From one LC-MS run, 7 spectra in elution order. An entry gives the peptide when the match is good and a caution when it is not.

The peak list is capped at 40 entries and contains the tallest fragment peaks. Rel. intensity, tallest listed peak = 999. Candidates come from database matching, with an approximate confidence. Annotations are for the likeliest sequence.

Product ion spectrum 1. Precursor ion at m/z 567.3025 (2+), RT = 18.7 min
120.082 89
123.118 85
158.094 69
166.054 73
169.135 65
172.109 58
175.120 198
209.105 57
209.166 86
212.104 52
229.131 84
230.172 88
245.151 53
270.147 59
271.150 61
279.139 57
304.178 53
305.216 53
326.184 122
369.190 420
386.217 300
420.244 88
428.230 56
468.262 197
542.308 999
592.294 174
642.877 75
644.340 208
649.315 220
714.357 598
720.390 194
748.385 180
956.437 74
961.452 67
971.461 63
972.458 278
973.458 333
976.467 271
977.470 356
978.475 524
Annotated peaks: 158.094 = y1-NH3+; 175.120 = y1+; 212.104 = internal-PGG; 305.216 = intact tag; 369.190 = y4-NH3+; 386.217 = y4+; 420.244 = b1+; 468.262 = y5-NH3+; 542.308 = y6+; 592.294 = b3+; 649.315 = b4+; 714.357 = y8+; 720.390 = a5+; 748.385 = b5+
Suggested sequence: [+304.2071]-DGDGVPGGR (70%)
Precursor neutral mass: 1132.590 Da

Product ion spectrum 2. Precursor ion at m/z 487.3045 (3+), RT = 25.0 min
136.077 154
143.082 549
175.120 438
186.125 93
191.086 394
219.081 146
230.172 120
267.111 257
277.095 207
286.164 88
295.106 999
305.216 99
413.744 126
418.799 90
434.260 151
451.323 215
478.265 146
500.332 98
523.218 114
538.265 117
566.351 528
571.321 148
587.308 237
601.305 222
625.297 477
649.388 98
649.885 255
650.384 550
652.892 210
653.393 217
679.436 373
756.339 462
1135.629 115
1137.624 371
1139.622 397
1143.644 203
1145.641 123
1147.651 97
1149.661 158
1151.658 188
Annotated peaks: none made
Suggested sequence: no confident match
Precursor neutral mass: 1458.892 Da

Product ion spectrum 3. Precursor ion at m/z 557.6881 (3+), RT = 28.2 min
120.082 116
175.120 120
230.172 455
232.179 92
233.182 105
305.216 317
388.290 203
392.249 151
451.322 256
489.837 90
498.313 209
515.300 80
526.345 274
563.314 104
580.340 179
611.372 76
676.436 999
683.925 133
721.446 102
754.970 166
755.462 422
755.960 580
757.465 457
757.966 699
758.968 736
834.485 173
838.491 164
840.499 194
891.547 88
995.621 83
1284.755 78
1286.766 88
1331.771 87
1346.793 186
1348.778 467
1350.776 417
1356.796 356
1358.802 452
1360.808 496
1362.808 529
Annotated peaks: 305.216 = intact tag; 392.249 = b1+; 451.322 = y1+; 498.313 = b5++; 563.314 = b4+; 676.436 = y3+; 995.621 = b5+
Suggested sequence: [+304.2071]-SGGGK[+304.2071]PQK[+304.2071] (65%)
Precursor neutral mass: 1670.042 Da

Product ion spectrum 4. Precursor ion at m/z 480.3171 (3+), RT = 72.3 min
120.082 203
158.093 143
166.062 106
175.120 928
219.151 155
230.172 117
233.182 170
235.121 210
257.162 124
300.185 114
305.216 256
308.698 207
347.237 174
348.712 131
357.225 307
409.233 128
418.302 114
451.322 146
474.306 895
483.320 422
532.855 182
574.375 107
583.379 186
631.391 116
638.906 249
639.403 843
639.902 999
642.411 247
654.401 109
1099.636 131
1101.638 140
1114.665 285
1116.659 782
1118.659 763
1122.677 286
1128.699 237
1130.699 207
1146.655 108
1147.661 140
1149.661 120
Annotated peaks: 158.093 = y1-NH3+; 175.120 = y1+; 257.162 = y2-NH3+; 305.216 = intact tag; 357.225 = y3-H2O+; 418.302 = b1+; 474.306 = y4+; 483.320 = b3++; 532.855 = b4++; 574.375 = b5-H2O++; 583.379 = b5++
Suggested sequence: [+304.2071]-LK[+304.2071]DVTVR (85%)
Modifications: a TMTpro tag on the N-terminus and a TMTpro tag on K2
Theoretical neutral mass: 1437.9164 Da
Cleavages seen: 5 of 6
Species: Mus musculus
Precursor neutral mass: 1437.929 Da

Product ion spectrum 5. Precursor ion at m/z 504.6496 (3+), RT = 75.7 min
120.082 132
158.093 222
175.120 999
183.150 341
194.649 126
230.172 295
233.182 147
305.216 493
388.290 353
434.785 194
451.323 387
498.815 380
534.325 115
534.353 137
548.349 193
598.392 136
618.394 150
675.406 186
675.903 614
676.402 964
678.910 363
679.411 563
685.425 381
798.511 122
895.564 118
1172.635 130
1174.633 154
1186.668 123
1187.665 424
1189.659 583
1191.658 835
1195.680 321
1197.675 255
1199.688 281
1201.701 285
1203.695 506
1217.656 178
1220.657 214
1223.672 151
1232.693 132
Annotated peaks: 158.093 = y1-NH3+; 175.120 = y1+; 305.216 = intact tag; 434.785 = b2++; 498.815 = b3++; 548.349 = b4++
Suggested sequence: [+304.2071]-MK[+304.2071]QVLER (65%)
Precursor neutral mass: 1510.927 Da

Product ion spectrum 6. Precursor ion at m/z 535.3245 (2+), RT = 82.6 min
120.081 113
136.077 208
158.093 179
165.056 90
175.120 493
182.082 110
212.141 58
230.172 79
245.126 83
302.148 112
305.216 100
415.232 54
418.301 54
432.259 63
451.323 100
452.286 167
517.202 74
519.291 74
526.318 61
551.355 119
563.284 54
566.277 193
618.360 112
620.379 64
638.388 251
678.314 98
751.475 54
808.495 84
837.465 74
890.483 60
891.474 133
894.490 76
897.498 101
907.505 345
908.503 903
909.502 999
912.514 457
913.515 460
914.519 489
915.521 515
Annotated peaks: 120.081 = imm. F; 158.093 = y1-NH3+; 175.120 = y1+; 245.126 = y2-NH3+; 302.148 = y3-NH3+; 305.216 = intact tag; 415.232 = y4-NH3+; 432.259 = y4+; 452.286 = b1+; 519.291 = y5+; 526.318 = precursor-H2O++; 551.355 = b2+; 618.360 = y6+; 620.379 = b3-H2O+; 638.388 = b3+; 751.475 = b4+; 808.495 = b5+
Suggested sequence: [+304.2071]-FVSIGSR (95%)
Modifications: a TMTpro tag on the N-terminus
Theoretical neutral mass: 1068.6252 Da
Cleavages seen: 6 of 6
Species: Mus musculus
Precursor neutral mass: 1068.634 Da

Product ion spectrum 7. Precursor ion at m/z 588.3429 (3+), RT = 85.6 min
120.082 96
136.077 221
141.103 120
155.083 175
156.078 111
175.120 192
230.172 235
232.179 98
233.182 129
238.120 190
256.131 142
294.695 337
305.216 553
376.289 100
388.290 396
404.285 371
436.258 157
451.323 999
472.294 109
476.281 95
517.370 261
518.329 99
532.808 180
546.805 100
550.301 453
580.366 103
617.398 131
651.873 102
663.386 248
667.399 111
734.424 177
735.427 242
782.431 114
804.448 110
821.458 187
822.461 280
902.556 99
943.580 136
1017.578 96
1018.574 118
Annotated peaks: 238.120 = internal-ASP-H2O; 256.131 = internal-ASP; 294.695 = y2++; 305.216 = intact tag; 436.258 = b1+; 451.323 = y1+; 550.301 = b2+; 663.386 = b3+; 734.424 = b4+; 821.458 = b5+
Suggested sequence: [+304.2071]-MNIASPGTVHK[+304.2071] (75%)
Precursor neutral mass: 1762.007 Da

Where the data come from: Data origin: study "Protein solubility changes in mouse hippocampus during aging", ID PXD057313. The sample material stems from Mus musculus. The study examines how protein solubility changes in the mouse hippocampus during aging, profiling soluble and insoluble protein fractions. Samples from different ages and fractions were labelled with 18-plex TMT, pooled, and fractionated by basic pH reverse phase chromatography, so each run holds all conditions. Conditions of this sample: run type: fraction series; material: hippocampus; fraction: 12. The digest was prepared with trypsin. Spectra were recorded on Orbitrap Exploris 480 using HCD fragmentation.